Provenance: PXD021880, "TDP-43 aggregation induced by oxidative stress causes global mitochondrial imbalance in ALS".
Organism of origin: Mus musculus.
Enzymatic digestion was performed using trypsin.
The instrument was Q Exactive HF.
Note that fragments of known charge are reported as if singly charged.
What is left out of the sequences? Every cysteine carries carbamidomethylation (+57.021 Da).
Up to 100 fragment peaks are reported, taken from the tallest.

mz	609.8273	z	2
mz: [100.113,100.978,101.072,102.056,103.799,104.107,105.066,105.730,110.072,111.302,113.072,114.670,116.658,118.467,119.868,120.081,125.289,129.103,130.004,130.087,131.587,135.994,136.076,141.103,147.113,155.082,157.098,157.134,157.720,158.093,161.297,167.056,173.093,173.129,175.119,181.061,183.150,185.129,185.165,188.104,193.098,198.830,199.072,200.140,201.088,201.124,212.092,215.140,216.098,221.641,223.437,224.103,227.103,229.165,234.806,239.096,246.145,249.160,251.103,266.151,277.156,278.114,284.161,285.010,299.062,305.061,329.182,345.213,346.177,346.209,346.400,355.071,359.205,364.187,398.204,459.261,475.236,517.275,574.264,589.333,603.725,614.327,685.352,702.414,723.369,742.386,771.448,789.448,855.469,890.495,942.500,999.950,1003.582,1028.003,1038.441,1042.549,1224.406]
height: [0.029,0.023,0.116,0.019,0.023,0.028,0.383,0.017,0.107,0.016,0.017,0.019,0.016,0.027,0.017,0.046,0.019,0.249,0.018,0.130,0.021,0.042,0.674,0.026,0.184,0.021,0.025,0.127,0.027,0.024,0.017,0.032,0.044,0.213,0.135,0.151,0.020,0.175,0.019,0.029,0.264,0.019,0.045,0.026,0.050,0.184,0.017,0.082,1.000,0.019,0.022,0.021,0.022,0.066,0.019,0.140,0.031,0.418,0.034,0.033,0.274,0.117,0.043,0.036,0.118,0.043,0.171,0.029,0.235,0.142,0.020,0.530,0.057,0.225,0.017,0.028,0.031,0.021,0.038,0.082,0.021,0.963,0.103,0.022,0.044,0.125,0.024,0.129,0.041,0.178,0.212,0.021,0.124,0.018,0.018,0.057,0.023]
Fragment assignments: 175.119 y1 +R; 359.205 y3 +PS; 517.275 y5 +AS; 614.327 y6 +P; 742.386 y7 +Q; 855.469 y8 +L; 942.500 y9 +S; 277.156 b2 +LY; 364.187 b3 +S; 158.093 y1-NH3; 346.177 b3-H2O; 459.261 b4-H2O; 685.352 b6-NH3; 249.160 a2; 329.182 int SLQ; 101.072 Imm-Q; 136.076 Imm-Y
Putative peptide: LYSLQPASPSR
Probability correct: 0.99
Modified residues: none
Elemental formula: C54H87N15O17
Matched intensity: 37%
Cleavages seen: 7 of 10
Protein match: Small ribosomal subunit protein mS38 (Aurkaip1, Q9DCJ7)
Residues the ladder does not order: L1-Y2, A7-S8, P9-S10